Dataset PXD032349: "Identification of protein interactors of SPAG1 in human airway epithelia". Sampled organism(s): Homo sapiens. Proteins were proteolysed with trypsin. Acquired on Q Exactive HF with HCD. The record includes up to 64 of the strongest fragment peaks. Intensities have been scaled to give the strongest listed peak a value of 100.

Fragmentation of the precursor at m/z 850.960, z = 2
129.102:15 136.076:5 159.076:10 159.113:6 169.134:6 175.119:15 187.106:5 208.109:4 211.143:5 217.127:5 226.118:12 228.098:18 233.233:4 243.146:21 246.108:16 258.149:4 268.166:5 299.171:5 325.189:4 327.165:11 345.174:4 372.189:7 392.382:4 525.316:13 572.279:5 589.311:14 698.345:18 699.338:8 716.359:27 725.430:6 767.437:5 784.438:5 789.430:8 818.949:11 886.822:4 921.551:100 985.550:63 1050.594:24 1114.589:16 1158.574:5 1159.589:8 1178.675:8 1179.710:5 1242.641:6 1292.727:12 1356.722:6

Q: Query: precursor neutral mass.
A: In daltons, 1699.905, from (m/z − 1.00728) × 2.

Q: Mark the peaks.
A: 159.076 -> b2 | 159.113 -> int SV-28 | 175.119 -> y1 | 187.106 -> int SV | 211.143 -> int LP | 228.098 -> b3-18 | 243.146 -> int NK | 246.108 -> b3 | 268.166 -> int LPG | 327.165 -> b4-18 | 345.174 -> b4 | 372.189 -> int NKE | 525.316 -> y5-64 | 572.279 -> y5-17 | 589.311 -> y5 | 698.345 -> b7-18 | 699.338 -> b7-17 | 716.359 -> b7 | 725.430 -> y7-64 | 789.430 -> y7 | 818.949 -> p-64^2+ | 921.551 -> y9-64 | 985.550 -> y9 | 1050.594 -> y10-64 | 1114.589 -> y10 | 1292.727 -> y12-64 | 1356.722 -> y12

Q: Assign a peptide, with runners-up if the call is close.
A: SASVNKEPVSLPGIM[+15.9949]R
How sure: 90%

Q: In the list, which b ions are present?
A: b2, b3, b4 and b7.

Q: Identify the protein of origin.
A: LIM domain only protein 7 (LMO7, Q8WWI1), residues 1491 to 1506.

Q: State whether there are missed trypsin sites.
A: Yes, 1; the enzyme did not cut after K6.

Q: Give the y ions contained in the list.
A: y1, y5, y7, y9, y10 and y12.